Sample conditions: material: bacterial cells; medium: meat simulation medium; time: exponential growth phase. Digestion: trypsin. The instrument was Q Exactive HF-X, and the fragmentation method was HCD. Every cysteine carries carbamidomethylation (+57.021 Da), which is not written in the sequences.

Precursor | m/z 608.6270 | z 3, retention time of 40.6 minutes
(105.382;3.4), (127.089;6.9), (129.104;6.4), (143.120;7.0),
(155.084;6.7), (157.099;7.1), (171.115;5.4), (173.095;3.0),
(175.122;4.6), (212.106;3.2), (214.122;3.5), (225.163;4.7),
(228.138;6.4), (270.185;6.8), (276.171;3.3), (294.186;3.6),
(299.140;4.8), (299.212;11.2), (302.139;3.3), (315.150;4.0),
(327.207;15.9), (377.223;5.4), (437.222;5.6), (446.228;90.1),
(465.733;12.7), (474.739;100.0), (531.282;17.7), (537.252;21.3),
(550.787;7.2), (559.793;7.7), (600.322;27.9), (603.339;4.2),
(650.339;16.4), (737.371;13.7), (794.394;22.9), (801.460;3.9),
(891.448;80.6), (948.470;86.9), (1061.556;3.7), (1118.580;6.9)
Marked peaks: 175.122 y1 | 603.339 y5
Matches: {"TDGAMDAGNM(+15.99)LKPM(+15.99)LAR": "less likely", "TDGAM(+15.99)DAGNMLKPM(+15.99)LAR": "less likely"}
Neutral mass: 1822.859 Da